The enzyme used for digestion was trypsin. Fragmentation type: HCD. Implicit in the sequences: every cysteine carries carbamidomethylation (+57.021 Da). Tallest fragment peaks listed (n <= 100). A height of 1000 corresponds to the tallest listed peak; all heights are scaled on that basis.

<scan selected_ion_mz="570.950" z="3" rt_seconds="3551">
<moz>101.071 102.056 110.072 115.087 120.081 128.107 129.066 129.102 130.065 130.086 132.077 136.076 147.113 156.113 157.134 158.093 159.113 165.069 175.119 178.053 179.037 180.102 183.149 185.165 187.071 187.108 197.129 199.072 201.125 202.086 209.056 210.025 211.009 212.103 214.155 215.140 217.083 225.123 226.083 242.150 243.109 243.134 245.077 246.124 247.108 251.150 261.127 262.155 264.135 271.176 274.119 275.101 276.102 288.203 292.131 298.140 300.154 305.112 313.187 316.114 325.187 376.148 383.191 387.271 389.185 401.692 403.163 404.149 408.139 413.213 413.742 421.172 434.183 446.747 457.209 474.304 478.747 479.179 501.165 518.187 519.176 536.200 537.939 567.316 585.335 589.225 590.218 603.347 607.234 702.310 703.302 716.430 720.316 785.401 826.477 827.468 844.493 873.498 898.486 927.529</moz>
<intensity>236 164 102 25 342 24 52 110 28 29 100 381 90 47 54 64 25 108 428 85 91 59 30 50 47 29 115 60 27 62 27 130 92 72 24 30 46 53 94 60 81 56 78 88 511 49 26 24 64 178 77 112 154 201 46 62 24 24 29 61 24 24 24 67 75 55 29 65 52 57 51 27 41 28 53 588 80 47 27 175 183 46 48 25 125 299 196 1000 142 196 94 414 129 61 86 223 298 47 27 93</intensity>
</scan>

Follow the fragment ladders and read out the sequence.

The precursor at m/z 570.950 with charge 3+ has a neutral mass of 1709.828 Da.

Stepping through the y ions from the C-terminus, beginning from water plus a proton (19.018):
y1 175.119: +156.101 = R
y2 288.203: +113.084 = L/I
y3 387.271: +99.068 = V
y4 474.304: +87.033 = S
y5 603.347: +129.043 = E
y6 716.430: +113.083 = L/I
y7 844.493: +128.063 = Q
Last y ion to whole peptide (MH+): 866.34 = a gap that this step does not resolve

For the b series, read from the N-terminus and start from a proton (1.007):
b2 292.131: +291.124 = a gap that fits Q + Y (order open)
b3 421.172: +129.041 = E
b4 536.200: +115.028 = D
b5 607.234: +71.034 = A
b6 720.316: +113.082 = L/I

From b 720.316, y 844.493 and the neutral mass: 147.03 = M(+15.99)

These singly charged ions give only part of the sequence: (291.124 Da)EDALM[+15.9949]QLESVLR. Any L could be I.

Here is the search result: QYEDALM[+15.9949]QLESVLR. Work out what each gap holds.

QY weighs 291.122, for the gap of 291.124.
The whole peptide comes to 1709.829 Da, against 1709.828 measured.

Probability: 99%
Marked peaks: 101.071 a_1; 102.056 E immonium; 136.076 Y immonium; 158.093 y_1-NH3; 159.113 int SV-CO; 175.119 y_1; 187.071 int DA; 187.108 int SV; 199.072 int ES-H2O; 214.155 int QL-CO; 215.140 int LE-CO; 217.083 int ES; 225.123 int LE-H2O; 242.150 int QL; 243.134 int LE; 245.077 int ED; 261.127 int LM[+15.9949]; 264.135 a_2; 271.176 y_2-NH3; 274.119 b_2-H2O; 275.101 b_2-NH3; 276.102 int M[+15.9949]Q; 288.203 y_2; 292.131 b_2; 300.154 int DAL; 316.114 int EDA; 387.271 y_3; 389.185 int LM[+15.9949]Q; 403.163 b_3-H2O; 404.149 b_3-NH3; 408.139 int YED; 413.742 y_7-H2O++; 421.172 b_3; 474.304 y_4; 479.179 int YEDA; 518.187 b_4-H2O; 519.176 b_4-NH3; 536.200 b_4; 585.335 y_5-H2O; 589.225 b_5-H2O; 603.347 y_5; 607.234 b_5; 702.310 b_6-H2O; 716.430 y_6; 720.316 b_6; 826.477 y_7-H2O; 827.468 y_7-NH3; 844.493 y_7; 927.529 y_8-CH4SO